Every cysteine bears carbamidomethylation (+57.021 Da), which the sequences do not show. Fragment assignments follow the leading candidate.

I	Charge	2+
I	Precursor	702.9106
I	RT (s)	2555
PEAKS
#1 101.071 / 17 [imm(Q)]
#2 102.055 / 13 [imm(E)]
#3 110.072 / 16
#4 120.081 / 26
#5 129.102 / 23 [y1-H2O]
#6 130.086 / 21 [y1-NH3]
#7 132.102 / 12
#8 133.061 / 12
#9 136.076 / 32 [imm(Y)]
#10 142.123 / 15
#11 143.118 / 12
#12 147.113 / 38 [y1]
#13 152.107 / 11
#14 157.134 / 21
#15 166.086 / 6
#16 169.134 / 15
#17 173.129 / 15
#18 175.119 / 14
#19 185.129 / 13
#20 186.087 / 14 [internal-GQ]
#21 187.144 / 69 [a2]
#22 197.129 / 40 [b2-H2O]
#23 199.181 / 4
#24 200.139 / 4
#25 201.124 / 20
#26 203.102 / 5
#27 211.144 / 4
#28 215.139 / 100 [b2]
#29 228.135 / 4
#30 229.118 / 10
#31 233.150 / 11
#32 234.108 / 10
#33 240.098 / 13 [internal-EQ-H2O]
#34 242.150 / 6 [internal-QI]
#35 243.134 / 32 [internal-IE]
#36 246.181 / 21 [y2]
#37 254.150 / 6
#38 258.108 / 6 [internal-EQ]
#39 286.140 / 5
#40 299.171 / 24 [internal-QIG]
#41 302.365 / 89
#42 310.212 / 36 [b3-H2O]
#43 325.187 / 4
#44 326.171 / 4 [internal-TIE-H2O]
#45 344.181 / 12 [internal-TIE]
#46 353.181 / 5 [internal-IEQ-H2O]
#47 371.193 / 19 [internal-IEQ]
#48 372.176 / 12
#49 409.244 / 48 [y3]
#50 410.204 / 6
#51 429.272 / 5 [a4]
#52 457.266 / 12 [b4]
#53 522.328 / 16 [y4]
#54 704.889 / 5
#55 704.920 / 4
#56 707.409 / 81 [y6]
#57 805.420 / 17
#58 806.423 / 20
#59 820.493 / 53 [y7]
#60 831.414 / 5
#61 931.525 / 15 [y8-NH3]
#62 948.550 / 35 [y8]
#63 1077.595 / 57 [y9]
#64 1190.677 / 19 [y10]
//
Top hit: LTIEQIGQIYVK (50%); alternatively LTIEQLGQIYVK (50%)
Observed mass: 1403.807 Da

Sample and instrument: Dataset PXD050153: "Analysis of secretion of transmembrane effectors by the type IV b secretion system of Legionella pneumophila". The sample analysed here came from Legionella pneumophila. Proteolysis was carried out with trypsin. Instrument used: Q Exactive. Fragmentation used: HCD.